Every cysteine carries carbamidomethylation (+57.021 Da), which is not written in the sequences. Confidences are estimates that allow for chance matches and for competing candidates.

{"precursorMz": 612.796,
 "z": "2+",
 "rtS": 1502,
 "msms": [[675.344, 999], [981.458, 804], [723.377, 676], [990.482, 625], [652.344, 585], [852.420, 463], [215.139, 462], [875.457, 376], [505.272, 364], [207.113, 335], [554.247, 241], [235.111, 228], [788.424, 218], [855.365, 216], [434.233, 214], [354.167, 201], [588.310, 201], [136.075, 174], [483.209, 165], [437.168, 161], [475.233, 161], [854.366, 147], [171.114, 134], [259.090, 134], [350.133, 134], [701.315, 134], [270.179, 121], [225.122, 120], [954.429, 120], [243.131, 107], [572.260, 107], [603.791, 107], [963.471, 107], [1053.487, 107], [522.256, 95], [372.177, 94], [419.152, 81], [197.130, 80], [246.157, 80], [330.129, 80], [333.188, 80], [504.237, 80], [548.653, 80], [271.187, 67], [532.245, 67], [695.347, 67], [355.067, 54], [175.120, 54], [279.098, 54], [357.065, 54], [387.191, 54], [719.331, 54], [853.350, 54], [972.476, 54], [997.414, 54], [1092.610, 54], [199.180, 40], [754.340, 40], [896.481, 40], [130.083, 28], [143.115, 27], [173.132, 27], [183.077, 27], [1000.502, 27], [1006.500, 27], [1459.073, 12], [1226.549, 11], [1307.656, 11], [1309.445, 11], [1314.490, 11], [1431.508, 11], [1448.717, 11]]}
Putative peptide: AYDSLSINDAR (0.99)
PTMs: none
Matched intensity: 36%
Cleavages seen: 8 of 10
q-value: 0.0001
Observed mass: 1223.577 Da
Peak assignments: y1+ = 175.12, y2+ = 246.16, y4+ = 475.23, y5+ = 588.31, y6+ = 675.34, y7+ = 788.42, y8+ = 875.46, y9+ = 990.48, b2+ = 235.11, b3+ = 350.13, b4+ = 437.17, y9-H2O+ = 972.48, b4-H2O+ = 419.15, b5-H2O+ = 532.25, a2+ = 207.11, p-H2O++ = 603.79, Y immonium = 136.08
Likely interfering peptide: EIEEAFATSAR [z=2] - y3+ = 333.19, b3+ = 372.18, y5+ = 505.27, b5+ = 572.26, y6+ = 652.34, b6+ = 719.33, y7+ = 723.38, y8+ = 852.42

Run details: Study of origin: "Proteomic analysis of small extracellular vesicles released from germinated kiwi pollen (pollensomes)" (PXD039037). Sample source (organism): Actinidia chinensis. Sample details: material: extracellular vesicles from pollen; treatment: germinated pollen; medium: germination medium (10% sucrose, boric acid, calcium nitrate). Protein cleavage by trypsin. MS used: TripleTOF 6600.